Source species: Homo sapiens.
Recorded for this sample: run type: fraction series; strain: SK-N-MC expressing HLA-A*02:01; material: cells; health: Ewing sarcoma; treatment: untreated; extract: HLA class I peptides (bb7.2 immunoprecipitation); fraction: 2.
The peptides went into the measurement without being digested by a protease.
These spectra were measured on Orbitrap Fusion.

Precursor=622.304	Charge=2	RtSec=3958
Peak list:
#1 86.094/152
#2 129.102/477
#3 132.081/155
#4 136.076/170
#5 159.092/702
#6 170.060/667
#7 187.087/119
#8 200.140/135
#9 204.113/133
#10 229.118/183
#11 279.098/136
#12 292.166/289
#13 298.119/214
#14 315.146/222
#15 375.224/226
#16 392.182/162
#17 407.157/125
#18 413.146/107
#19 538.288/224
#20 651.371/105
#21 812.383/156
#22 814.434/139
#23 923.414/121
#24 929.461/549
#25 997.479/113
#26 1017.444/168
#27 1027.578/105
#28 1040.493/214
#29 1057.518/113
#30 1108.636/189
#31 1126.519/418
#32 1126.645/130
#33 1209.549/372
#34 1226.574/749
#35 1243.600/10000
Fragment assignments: {"86.094": "immonium L/I", "136.076": "immonium Y", "159.092": "immonium W", "229.118": "y2-H2O", "298.119": "b2-NH3", "315.146": "b2", "375.224": "y3", "392.182": "internal-DYI", "407.157": "internal-QDY", "413.146": "b3-NH3", "538.288": "y4", "651.371": "y5", "814.434": "y6", "929.461": "y7", "997.479": "b7", "1040.493": "y8-NH3", "1057.518": "y8", "1126.519": "b8", "1243.600": "p"}
Matches: {"WQDYIYKEV": 0.99}
Modified residues: none | Theoretical neutral mass: 1242.5921 Da | Bond coverage: 8 of 8 | Source protein: Gem-associated protein 6 (GEMIN6, Q8WXD5) | Residues: 12-20